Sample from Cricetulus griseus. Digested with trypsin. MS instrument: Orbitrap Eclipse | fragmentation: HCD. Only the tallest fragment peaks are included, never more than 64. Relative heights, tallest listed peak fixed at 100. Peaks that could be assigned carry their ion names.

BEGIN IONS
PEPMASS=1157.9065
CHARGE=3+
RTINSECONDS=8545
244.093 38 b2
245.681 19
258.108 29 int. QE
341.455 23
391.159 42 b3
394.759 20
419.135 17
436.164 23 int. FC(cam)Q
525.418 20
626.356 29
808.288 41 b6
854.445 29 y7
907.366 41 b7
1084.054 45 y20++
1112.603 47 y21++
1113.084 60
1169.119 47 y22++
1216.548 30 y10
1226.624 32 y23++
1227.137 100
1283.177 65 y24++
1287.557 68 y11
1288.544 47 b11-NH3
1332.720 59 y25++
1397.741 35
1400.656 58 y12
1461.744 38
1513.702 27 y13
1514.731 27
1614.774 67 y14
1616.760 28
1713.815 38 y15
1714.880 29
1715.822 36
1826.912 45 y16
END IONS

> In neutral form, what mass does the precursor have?
Result 3470.698 Da; calc: (m/z − 1.00728) × 3.

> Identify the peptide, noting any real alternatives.
1. NEFC(cam)QEVIDLGGLGILVTLLADC(cam)SDHQDLVK (confidence 0.99)

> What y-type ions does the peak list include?
y7, y10, y11, y12, y13, y14, y15, y16, y20, y21, y22, y23, y24 and y25.

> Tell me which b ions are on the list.
b2, b3, b6 and b7.

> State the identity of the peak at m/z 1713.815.
m/z 1713.815 is identified as y15, representing the last 15 residues (VTLLADCSDHQDLVK), charge 1+.